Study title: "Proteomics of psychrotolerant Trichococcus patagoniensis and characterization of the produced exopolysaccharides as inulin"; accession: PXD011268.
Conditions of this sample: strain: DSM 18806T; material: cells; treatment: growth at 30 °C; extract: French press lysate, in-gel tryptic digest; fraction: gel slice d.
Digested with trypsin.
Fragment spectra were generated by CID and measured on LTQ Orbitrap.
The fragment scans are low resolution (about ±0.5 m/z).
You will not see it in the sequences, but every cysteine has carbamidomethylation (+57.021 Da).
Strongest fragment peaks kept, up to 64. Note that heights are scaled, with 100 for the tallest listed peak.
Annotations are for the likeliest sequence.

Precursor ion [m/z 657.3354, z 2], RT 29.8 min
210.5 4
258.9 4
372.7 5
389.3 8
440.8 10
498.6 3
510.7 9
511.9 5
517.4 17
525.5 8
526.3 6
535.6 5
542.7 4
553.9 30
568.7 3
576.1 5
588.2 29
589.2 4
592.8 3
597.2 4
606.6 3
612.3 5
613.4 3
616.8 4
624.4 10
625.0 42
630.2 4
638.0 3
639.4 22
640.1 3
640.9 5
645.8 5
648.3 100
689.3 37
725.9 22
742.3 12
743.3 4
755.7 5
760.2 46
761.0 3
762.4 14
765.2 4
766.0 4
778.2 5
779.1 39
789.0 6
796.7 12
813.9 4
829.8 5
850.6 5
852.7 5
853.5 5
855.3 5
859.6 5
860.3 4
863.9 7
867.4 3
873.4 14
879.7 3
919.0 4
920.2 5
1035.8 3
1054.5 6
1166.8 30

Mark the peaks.
389.3 (y3); 517.4 (y4); 588.2 (y5); 689.3 (y6); 760.2 (y7); 873.4 (y8); 440.8 (b4); 553.9 (b5); 625.0 (b6); 1054.5 (b10); 742.3 (y7-18); 855.3 (y8-18); 779.1 (b8-18); 597.2 (a6); 648.3 (precursor-18(2+)); 589.2 (y5+i)

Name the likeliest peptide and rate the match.
  [-17.0265]-QAEELATAQELK | 99%

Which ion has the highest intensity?
The signal at m/z 648.3 corresponds to precursor-18(2+), namely the whole peptide after loss of water.